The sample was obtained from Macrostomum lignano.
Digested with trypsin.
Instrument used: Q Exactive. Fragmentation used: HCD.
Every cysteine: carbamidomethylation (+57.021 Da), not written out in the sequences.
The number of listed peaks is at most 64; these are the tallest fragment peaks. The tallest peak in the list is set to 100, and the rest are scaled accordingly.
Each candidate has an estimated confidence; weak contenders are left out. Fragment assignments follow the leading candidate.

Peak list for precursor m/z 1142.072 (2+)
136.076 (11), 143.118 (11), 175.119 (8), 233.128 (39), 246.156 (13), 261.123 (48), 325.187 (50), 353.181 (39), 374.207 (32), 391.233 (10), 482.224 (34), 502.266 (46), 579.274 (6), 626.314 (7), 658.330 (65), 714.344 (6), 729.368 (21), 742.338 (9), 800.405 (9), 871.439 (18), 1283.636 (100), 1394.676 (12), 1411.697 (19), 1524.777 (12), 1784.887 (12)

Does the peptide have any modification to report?
Nope.

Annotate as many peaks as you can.
y(1) +R = 175.119, y(2) +A = 246.156, y(5) +PWE = 658.330, y(6) +A = 729.368, y(7) +A = 800.405, y(8) +A = 871.439, y(12) = 1283.636, y(13) +Q = 1411.697, y(14) +L = 1524.777, y(16) +PY = 1784.887, b(4)-NH3 = 353.181, b(5)-NH3 = 482.224, b(6)-NH3 = 579.274, b(7)-NH3 = 742.338, internal-PY-CO = 233.128, internal-PY = 261.123, internal-PYL = 374.207, internal-PYLQ = 502.266, imm Y = 136.076

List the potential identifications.
QAGIEPYLQPLSDAAAPWEAR
Posterior probability: 0.99

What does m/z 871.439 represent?
What appears at m/z 871.439 is y(8), namely the last 8 residues (AAAPWEAR), charge 1+.

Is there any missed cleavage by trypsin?
No missed cleavages.